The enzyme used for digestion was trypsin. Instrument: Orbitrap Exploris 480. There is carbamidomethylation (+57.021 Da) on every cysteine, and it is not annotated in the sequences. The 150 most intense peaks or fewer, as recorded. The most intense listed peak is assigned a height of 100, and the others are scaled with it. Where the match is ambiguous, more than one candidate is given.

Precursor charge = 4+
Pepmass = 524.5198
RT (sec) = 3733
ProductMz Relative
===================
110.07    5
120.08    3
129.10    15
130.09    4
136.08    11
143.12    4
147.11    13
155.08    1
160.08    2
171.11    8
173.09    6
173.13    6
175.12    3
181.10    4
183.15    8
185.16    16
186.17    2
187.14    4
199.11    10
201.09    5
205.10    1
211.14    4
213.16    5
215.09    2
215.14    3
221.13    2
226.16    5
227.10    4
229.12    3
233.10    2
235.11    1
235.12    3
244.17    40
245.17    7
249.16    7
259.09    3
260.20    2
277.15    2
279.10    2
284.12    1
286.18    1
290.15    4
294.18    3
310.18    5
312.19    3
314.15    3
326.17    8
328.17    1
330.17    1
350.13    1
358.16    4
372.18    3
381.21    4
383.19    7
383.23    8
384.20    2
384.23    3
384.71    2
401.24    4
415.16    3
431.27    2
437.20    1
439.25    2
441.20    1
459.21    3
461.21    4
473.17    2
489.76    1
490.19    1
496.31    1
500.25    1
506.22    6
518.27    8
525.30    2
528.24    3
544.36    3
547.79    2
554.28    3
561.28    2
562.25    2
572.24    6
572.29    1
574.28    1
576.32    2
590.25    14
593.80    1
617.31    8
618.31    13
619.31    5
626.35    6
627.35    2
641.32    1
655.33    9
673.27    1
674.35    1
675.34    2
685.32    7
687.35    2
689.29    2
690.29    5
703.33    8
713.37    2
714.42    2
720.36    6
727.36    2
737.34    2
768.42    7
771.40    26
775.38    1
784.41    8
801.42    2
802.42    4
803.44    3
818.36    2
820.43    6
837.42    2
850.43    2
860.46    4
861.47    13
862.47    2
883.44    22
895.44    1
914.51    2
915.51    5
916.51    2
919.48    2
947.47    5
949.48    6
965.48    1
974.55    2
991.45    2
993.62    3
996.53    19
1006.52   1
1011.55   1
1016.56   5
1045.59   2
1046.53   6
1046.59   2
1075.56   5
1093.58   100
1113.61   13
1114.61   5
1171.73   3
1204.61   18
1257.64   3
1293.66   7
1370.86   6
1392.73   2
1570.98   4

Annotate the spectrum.
mz,ion
147.11,y1 +K
310.18,y2 +Y
381.21,y3 +A
518.27,y4 +H
655.33,y5 +H
328.17,y5++
768.42,y6 +I
384.71,y6++
883.44,y7 +D
996.53,y8 +L
1093.58,y9 +P
1293.66,y11 +AE
1392.73,y12 +V
233.10,b2 +MT
461.21,b4 +VE
590.25,b5 +E
703.33,b6 +I
572.29,b15+++
129.10,y1-H2O
130.09,y1-NH3
489.76,y8-H2O++
1075.56,y9-H2O
1204.61,y10-H2O
215.09,b2-H2O
314.15,b3-H2O
572.24,b5-H2O
685.32,b6-H2O
205.10,a2
562.25,a5
143.12,VA-CO internal
171.11,VA internal
173.09,AE-CO internal
183.15,PL-CO internal
185.16,IV-CO internal
199.11,EP-CO internal
201.09,AE internal
211.14,PL internal
213.16,IV internal
227.10,EP internal
229.12,VE internal
235.11,AY internal
259.09,EE internal
326.17,PLD internal
330.17,TVE internal
358.16,VEE internal
372.18,EEI internal
439.25,PLDI internal
459.21,TVEE internal
713.37,PLDIHH internal
110.07,H immonium
136.08,Y immonium
186.17,IV-CO internal M+1

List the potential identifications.
MTVEEIVAEPLDIHHAYK
Assignment confidence: 0.99

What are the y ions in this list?
y1, y2, y3, y4, y5, y6, y7, y8, y9, y11 and y12.

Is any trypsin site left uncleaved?
No missed cleavages.